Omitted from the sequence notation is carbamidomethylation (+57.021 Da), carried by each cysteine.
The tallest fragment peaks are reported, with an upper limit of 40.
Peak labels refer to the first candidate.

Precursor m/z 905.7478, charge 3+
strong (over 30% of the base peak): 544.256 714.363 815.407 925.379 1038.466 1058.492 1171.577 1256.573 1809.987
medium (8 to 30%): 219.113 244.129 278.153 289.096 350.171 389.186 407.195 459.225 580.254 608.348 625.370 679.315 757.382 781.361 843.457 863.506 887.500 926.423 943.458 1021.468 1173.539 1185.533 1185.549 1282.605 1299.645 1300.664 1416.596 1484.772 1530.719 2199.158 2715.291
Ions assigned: y2+ +MK (278.153), y3+ +E (407.195), y4+ +H (544.256), y6+ +GL (714.363), y7+ +T (815.407), y8+ +Q (943.458), y9+ +D (1058.492), y10+ +L (1171.577), y11+ +Q (1299.645), b7+ (679.315), b9+ +MD (925.379), b10+ +I (1038.466), b11+ +F (1185.533), b12+ +A (1256.573), b13+ +C (1416.596), y3-H2O+ (389.186), y11-NH3+ (1282.605), a3+ (244.129), int. FA (219.113), int. CQ (289.096), int. VMDI (459.225)
Top candidate: AAENGHVMDIFACQLDQTGLHEMK
Confidence: firm, 99%
Not ruled out: none
Formula: C114H179N33O38S3 | Calculated monoisotopic mass: 2714.2251 Da | Precursor mass error: -1.3 ppm | Matched intensity: 63% | Bond coverage: 14 of 23 | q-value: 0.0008 | Protein: Protein transport protein SEC23 (NEMVEDRAFT_v1g187740, A7SB00) | Observed mass: 2714.222 Da

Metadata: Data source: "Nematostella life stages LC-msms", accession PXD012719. Sample source (organism): Nematostella vectensis. The protease here was trypsin. Instrument for these spectra: Q Exactive. Where isotope peaks gave a fragment's charge, it was converted to its singly charged m/z.